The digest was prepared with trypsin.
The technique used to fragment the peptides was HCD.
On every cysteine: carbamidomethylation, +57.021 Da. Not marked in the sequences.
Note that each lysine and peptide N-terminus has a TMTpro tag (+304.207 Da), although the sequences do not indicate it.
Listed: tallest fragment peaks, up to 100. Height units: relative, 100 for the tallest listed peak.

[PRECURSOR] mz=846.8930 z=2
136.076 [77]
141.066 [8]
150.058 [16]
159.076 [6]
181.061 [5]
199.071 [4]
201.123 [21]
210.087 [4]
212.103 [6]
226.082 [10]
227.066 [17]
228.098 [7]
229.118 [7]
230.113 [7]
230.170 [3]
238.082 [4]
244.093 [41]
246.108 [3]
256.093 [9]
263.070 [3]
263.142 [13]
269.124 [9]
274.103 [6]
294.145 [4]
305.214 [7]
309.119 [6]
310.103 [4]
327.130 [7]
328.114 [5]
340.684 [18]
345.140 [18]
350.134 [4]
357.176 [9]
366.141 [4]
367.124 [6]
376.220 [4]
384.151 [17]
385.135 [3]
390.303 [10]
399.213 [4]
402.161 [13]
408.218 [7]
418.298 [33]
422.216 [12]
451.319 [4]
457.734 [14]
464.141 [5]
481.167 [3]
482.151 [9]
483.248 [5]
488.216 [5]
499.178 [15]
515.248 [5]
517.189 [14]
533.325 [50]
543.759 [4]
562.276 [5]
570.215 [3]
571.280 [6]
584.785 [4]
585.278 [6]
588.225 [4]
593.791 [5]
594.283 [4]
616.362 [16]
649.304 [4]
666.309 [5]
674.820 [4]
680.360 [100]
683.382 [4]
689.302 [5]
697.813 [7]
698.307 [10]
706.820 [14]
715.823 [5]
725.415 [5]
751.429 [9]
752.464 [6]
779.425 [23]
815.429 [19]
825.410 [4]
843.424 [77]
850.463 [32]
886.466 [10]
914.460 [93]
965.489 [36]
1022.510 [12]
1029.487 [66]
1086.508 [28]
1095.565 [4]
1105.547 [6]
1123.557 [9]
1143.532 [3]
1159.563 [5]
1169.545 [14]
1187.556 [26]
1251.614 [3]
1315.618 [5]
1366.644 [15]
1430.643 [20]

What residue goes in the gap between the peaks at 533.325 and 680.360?
Delta = 147.035; match: methionine (M) with oxidation (residue mass 147.035).

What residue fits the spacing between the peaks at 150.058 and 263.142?
The distance between the peaks is 113.084, which fits the residue mass of leucine or isoleucine (L/I), 113.084.

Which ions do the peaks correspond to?
136.076 is imm Y, 141.066 is int GT-H2O, 150.058 is y_1, 159.076 is int GT, 201.123 is int DL-CO, 212.103 is int TQ-H2O, 229.118 is int DL, 230.113 is int TQ, 244.093 is int QD, 256.093 is int DGT-H2O, 263.070 is int DM(+15.99), 263.142 is y_2, 274.103 is int DGT, 305.214 is tag ion, 327.130 is int TQD-H2O, 345.140 is int TQD, 350.134 is int YAD, 357.176 is int QDL, 390.303 is a_1, 402.161 is int DGTQ, 418.298 is b_1, 488.216 is y_4-H2O, 533.325 is b_2, 616.362 is b_3-CH4SO, 680.360 is b_3, 779.425 is b_4-CH4SO, 815.429 is a_4, 825.410 is b_4-H2O, 843.424 is b_4, 850.463 is b_5-CH4SO, 886.466 is a_5, 914.460 is b_5, 965.489 is b_6-CH4SO, 1022.510 is b_7-CH4SO, 1029.487 is b_6, 1086.508 is b_7, 1123.557 is b_8-CH4SO, 1159.563 is a_8, 1169.545 is b_8-H2O, 1187.556 is b_8, 1251.614 is b_9-CH4SO, 1315.618 is b_9, 1366.644 is b_10-CH4SO, 1430.643 is b_10

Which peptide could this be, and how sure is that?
{"IDM(+15.99)YADGTQDLM": 0.99}

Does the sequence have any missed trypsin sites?
No, none.

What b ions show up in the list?
b1, b2, b3, b4, b5, b6, b7, b8, b9 and b10.